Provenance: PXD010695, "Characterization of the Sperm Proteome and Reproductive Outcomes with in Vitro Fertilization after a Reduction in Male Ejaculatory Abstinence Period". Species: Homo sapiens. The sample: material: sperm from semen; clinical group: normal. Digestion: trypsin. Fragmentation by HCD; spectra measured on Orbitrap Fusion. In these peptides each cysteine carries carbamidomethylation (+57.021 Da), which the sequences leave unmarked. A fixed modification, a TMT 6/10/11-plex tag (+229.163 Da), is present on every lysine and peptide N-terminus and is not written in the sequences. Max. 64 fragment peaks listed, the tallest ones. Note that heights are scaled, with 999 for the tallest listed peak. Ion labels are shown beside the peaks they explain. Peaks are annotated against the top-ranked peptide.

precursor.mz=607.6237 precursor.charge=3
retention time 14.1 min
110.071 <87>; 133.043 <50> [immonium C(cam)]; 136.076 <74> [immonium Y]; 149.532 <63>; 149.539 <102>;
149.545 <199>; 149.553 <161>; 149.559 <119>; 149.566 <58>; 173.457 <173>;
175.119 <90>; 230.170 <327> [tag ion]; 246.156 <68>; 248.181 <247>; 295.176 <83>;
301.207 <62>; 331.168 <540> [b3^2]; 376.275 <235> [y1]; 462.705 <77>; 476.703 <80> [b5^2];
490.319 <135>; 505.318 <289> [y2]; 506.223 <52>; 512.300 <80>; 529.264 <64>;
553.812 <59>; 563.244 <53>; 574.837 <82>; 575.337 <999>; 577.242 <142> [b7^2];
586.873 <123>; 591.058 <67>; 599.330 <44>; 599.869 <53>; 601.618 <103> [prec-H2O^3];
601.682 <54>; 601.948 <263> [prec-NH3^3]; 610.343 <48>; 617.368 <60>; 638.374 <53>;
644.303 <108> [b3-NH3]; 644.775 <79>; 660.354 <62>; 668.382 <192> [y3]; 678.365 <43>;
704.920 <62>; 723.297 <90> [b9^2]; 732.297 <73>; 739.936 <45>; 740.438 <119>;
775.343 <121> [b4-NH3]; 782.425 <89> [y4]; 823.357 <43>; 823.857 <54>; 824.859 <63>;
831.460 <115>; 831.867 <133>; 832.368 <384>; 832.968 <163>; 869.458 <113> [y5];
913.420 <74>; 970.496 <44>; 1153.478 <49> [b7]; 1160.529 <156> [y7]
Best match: RCDMCSNYEK [0.99]
Elemental formula: C68[13C]8H123N19[15N]2O24S3 | Monoisotopic mass: 1819.8421 Da | Share of listed intensity explained: 37% | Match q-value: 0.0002 | Protein match: Rab GTPase-binding effector protein 1 (RABEP1, Q15276) | Species: Homo sapiens | Residues the ladder does not order: R1-D3, M4-C5